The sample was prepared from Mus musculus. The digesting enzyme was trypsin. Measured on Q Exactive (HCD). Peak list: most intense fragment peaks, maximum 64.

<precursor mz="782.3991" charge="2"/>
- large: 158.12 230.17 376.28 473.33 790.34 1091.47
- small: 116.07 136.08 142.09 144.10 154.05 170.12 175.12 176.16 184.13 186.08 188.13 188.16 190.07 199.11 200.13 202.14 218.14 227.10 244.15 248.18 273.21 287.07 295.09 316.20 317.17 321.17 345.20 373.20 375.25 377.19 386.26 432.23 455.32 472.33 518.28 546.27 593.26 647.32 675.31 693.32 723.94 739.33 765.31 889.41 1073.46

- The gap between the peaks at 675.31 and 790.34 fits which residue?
  Peak-to-peak difference 115.03; matches aspartate (D), residue mass 115.03.

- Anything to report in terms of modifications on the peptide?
  Yes, the following: a TMT 6/10/11-plex tag on the N-terminus and a TMT 6/10/11-plex tag on K10.

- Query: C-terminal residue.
  Lysine, symbol K.

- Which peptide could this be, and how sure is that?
  * [+229.1629]-DSNEDVSDPK[+229.1629] (firm, 99%)

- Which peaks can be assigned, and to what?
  [(376.28, "y_1"), (473.33, "y_2"), (345.20, "b_1"), (432.23, "b_2"), (546.27, "b_3"), (675.31, "b_4"), (790.34, "b_5"), (889.41, "b_6"), (1091.47, "b_8"), (455.32, "y_2-H2O"), (1073.46, "b_8-H2O"), (518.28, "a_3"), (647.32, "a_4"), (230.17, "tag ion")]